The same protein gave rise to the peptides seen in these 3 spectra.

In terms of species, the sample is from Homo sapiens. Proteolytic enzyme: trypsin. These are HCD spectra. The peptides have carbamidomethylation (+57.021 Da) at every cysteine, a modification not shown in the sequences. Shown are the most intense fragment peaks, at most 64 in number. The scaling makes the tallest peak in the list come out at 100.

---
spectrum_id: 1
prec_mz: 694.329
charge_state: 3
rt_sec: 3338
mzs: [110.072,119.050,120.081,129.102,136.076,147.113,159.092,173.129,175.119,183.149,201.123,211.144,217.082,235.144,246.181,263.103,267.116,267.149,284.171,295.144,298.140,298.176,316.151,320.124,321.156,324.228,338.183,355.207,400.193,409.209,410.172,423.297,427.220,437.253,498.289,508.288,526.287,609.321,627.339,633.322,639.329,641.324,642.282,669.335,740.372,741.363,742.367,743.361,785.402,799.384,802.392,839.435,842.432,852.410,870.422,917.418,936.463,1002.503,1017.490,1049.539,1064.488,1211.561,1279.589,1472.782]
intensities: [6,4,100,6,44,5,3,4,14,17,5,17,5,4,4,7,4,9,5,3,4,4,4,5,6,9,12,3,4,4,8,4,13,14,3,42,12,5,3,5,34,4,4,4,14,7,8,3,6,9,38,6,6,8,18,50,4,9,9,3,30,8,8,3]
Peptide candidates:
  PISEVTDGAFFDYMAVYR | 99%
Fragment ions: 120.081 imm(F) | 136.076 imm(Y) | 173.129 int. IS-CO | 175.119 y1 | 183.149 a2 | 201.123 int. IS | 211.144 b2 | 217.082 int. SE | 263.103 int. FD | 267.149 int. FF-CO | 295.144 int. FF | 298.140 int. SEV-H2O | 298.176 b3 | 316.151 int. SEV | 321.156 y2-NH3 | 338.183 y2 | 409.209 b4-H2O | 410.172 int. FFD | 427.220 b4 | 437.253 y3 | 498.289 a5 | 508.288 y4 | 526.287 b5 | 609.321 b6-H2O | 627.339 b6 | 639.329 y5 | 742.367 b7 | 799.384 b8 | 802.392 y6 | 842.432 a9 | 852.410 b9-H2O | 870.422 b9 | 917.418 y7 | 1017.490 b10 | 1064.488 y8 | 1211.561 y9 | 1279.589 b12

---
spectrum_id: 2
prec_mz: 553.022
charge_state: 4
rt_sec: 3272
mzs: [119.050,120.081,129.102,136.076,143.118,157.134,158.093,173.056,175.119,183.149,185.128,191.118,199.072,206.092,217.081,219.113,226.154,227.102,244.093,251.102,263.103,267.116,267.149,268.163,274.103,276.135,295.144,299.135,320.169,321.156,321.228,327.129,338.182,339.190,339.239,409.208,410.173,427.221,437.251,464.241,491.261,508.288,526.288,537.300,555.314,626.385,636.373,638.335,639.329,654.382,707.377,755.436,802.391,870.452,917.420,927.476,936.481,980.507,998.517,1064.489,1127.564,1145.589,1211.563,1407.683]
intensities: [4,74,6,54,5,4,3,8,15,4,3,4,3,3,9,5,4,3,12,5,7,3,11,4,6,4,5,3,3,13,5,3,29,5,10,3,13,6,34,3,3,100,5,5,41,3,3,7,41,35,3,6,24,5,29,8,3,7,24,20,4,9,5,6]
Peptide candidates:
  KPISEVTDGAFFDYMAVYR | 99%
Fragment ions: 120.081 imm(F) | 136.076 imm(Y) | 158.093 y1-NH3 | 173.056 int. DG | 175.119 y1 | 191.118 int. AF-CO | 199.072 int. SE-H2O | 217.081 int. SE | 219.113 int. AF | 226.154 b2 | 244.093 int. DGA | 263.103 int. FD | 267.149 int. FF-CO | 274.103 int. TDG | 276.135 int. GAF | 295.144 int. FF | 320.169 y5^2 | 321.156 y2-NH3 | 321.228 b3-H2O | 338.182 y2 | 339.239 b3 | 410.173 int. FFD | 427.221 b8-NH3^2 | 437.251 y3 | 464.241 b9^2 | 491.261 y4-NH3 | 508.288 y4 | 526.288 int. PISEV | 537.300 b5-H2O | 555.314 b5 | 626.385 a6 | 636.373 b6-H2O | 639.329 y5 | 654.382 b6 | 755.436 b7 | 802.391 y6 | 870.452 b8 | 917.420 y7 | 927.476 b9 | 980.507 b10-H2O | 998.517 b10 | 1064.489 y8 | 1127.564 b11-H2O | 1145.589 b11 | 1211.563 y9 | 1407.683 b13

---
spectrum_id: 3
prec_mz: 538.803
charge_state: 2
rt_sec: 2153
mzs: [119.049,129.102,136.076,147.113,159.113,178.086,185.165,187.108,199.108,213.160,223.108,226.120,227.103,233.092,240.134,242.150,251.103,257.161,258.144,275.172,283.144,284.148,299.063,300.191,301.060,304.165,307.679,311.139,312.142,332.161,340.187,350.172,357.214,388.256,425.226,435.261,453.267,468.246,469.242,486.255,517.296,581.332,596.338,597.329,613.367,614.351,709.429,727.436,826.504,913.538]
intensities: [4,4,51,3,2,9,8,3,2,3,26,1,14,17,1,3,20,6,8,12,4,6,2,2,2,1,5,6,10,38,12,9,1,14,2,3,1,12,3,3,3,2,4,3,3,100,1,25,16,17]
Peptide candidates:
  YSVIPQ[+0.9840]IQK | 99%
Fragment ions: 129.102 y1-H2O | 136.076 imm(Y) | 147.113 y1 | 159.113 int. SV-CO | 185.165 int. VI-CO | 187.108 int. SV | 199.108 int. PQ[+0.9840]-CO | 213.160 int. VI | 223.108 a2 | 227.103 int. PQ[+0.9840] | 233.092 b2-H2O | 242.150 int. IQ | 251.103 b2 | 257.161 y2-H2O | 258.144 y2-NH3 | 275.172 y2 | 300.191 int. SVI | 307.679 y5^2 | 332.161 b3-H2O | 340.187 int. IPQ[+0.9840] | 350.172 b3 | 388.256 y3 | 468.246 int. PQ[+0.9840]IQ | 517.296 y4 | 597.329 y5-NH3 | 614.351 y5 | 727.436 y6 | 826.504 y7 | 913.538 y8

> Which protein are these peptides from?
F-box only protein 4 (FBXO4, Q9UKT5).

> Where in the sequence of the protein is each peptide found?
KPISEVTDGAFFDYMAVYR (126-144), PISEVTDGAFFDYMAVYR (127-144), YSVIPQIQK (273-281).

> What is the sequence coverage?
28 of 387 residues; coverage 7%.